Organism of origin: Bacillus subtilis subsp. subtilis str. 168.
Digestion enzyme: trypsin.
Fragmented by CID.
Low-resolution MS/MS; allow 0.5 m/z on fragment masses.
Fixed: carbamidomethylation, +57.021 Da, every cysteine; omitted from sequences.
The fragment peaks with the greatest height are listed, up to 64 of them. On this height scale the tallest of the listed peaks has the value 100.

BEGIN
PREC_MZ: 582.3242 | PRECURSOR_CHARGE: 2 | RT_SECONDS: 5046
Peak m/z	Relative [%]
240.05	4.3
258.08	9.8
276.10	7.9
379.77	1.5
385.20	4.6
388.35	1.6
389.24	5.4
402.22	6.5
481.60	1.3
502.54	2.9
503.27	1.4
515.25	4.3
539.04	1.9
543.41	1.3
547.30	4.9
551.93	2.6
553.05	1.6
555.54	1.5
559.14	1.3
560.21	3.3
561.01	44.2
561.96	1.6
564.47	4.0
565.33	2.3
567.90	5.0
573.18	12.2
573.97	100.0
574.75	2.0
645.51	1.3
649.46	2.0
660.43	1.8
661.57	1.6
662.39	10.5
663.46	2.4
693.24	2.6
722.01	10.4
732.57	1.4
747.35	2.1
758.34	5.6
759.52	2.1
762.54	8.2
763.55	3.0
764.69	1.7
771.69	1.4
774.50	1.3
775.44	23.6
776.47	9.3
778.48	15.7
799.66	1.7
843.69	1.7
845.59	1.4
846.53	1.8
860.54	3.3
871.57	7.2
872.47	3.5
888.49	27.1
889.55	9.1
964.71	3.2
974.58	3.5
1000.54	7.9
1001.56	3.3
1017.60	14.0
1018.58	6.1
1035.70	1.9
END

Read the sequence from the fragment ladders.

The precursor appears at m/z 582.3242 with charge 2+; its neutral mass is 1162.634 Da.

y ladder (C-terminus first), start = water + proton (19.018):
y2 276.10: +257.08 = tentatively A + W, or C(+57.02) + P, or E + K/Q, or R + T, order unknown
y3 389.24: +113.14 = L/I
y5 649.46: +260.22 = tentatively E + M, or F + L/I, or L/I + M(+15.99), or P + Y, order unknown
y6 762.54: +113.08 = L/I
y8 964.71: +202.17 = tentatively A + M, or D + S, or T + T, order unknown
Between the last y ion and the whole peptide (MH+): 198.93 = tentatively A + K/Q, order unknown

b series | from N-terminus | start H+ (1.007):
b? 402.22: +401.21 = unidentified residues
b? 515.25: +113.03 = L/I
b? 662.39: +147.14 = F
b? 775.44: +113.05 = L/I
b? 888.49: +113.05 = L/I
b? 1017.60: +129.11 = E
Step from the final b ion to the whole peptide (MH+ - H2O): 128.03 = K/Q

Sequence with mass gaps: {198.93}{202.17}LFLLE(K/Q). L stands for leucine or isoleucine, which have the same mass.

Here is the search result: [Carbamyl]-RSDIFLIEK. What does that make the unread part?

[Carbamyl]-R accounts for the 198.93 gap (calc. 199.107).
SD accounts for the 202.17 gap (calc. 202.059).
Peptide mass: 1162.635 Da (calculated).

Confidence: highly likely
Interpreted peaks: 276.10 -> y_2; 389.24 -> y_3; 649.46 -> y_5; 762.54 -> y_6; 964.71 -> y_8; 402.22 -> b_3; 515.25 -> b_4; 662.39 -> b_5; 775.44 -> b_6; 888.49 -> b_7; 1017.60 -> b_8; 385.20 -> b_3-NH3; 758.34 -> b_6-NH3; 871.57 -> b_7-NH3; 1000.54 -> b_8-NH3; 258.08 -> y_2-H2O or b_4 2+; 573.18 -> precursor-H2O 2+; 663.46 -> b_5 13C; 759.52 -> b_6-NH3 13C; 763.55 -> y_6 13C; 776.47 -> b_6 13C; 872.47 -> b_7-NH3 13C; 889.55 -> b_7 13C; 1001.56 -> b_8-NH3 13C; 1018.58 -> b_8 13C